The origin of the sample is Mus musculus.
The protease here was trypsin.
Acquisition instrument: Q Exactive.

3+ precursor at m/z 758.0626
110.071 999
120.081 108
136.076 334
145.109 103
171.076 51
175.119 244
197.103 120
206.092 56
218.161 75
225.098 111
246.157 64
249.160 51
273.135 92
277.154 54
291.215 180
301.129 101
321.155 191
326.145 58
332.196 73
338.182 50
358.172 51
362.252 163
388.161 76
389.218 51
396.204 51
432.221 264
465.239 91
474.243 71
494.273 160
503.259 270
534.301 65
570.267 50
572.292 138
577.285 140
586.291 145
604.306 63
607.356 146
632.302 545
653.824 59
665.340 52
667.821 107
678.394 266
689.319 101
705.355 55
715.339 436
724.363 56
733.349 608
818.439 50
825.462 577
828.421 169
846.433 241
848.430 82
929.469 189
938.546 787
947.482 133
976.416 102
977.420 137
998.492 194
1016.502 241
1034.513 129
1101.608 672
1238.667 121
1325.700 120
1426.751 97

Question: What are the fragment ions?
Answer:
110.071,immonium H
120.081,immonium F
136.076,immonium Y
145.109,intact tag
175.119,y1
197.103,SH-28 internal
218.161,a1
225.098,SH internal
246.157,b1
249.160,YL-28 internal
273.135,HY-28 internal
277.154,YL internal
301.129,HY internal
321.155,y2-17
326.145,TSH internal
332.196,LFA internal
338.182,y2
388.161,SHY internal
389.218,FALG internal
432.221,b3
494.273,y4
503.259,b4
577.285,b10-18^2+
586.291,b10^2+
604.306,a5
607.356,y5
632.302,b5
667.821,b11^2+
678.394,y6
705.355,a6
715.339,b6-18
724.363,b12^2+
733.349,b6
818.439,a7
825.462,y7
828.421,b7-18
846.433,b7
929.469,b8-18
938.546,y8
947.482,b8
1016.502,b9-18
1034.513,b9
1101.608,y9
1238.667,y10
1325.700,y11
1426.751,y12

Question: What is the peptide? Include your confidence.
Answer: (+144.10)-TGEAETITSHYLFALGVYR (0.99)

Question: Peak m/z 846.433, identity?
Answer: m/z: 846.433 | Ion: b7 | Description: the first 7 residues (TGEAETI), charge 1+

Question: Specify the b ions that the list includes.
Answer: b1, b3, b4, b5, b6, b7, b8, b9, b10, b11 and b12.

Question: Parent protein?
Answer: ER lumen protein-retaining receptor 1 (Kdelr1, Q99JH8), residues 141 to 159.